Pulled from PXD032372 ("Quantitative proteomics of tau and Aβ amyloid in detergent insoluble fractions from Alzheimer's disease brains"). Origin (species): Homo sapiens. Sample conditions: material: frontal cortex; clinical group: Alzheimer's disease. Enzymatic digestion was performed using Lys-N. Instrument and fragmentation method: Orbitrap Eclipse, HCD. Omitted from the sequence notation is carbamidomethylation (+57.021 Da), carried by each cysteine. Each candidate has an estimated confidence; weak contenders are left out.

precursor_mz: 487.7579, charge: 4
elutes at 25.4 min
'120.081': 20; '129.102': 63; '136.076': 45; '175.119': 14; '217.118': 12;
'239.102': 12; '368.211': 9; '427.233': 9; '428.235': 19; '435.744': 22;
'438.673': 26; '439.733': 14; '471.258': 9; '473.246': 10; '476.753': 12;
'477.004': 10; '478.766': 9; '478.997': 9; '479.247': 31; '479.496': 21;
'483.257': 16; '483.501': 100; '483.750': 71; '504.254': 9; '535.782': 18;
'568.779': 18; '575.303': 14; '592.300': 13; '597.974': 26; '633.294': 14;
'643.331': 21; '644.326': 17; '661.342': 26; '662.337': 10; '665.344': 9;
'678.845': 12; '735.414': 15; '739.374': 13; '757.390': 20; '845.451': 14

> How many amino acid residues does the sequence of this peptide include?
It has 15 residues.

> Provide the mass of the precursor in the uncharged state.
1947.002 Da, obtained as 4 × (m/z − 1.00728).

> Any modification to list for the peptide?
Nope.

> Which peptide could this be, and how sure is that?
{"KRRELEEETNAFNRR": 0.99}

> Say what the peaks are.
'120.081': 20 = immonium F; '129.102': 63 = ?; '136.076': 45 = ?; '175.119': 14 = y1; '217.118': 12 = ?;
'239.102': 12 = ?; '368.211': 9 = ?; '427.233': 9 = ?; '428.235': 19 = y3-17; '435.744': 22 = ?;
'438.673': 26 = ?; '439.733': 14 = y7^2; '471.258': 9 = b7^2; '473.246': 10 = ?; '476.753': 12 = ?;
'477.004': 10 = ?; '478.766': 9 = ?; '478.997': 9 = ?; '479.247': 31 = ?; '479.496': 21 = ?;
'483.257': 16 = precursor-18^4; '483.501': 100 = precursor-17^4; '483.750': 71 = precursor-17^4 isotope; '504.254': 9 = y8^2; '535.782': 18 = b8^2;
'568.779': 18 = y9^2; '575.303': 14 = y4-17; '592.300': 13 = ?; '597.974': 26 = ?; '633.294': 14 = y10^2;
'643.331': 21 = b10^2; '644.326': 17 = ?; '661.342': 26 = ?; '662.337': 10 = ?; '665.344': 9 = ?;
'678.845': 12 = b11^2; '735.414': 15 = ?; '739.374': 13 = ?; '757.390': 20 = ?; '845.451': 14 = ?

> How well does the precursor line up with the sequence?
The m/z calculates to 487.7581, so the error is -0.5 ppm.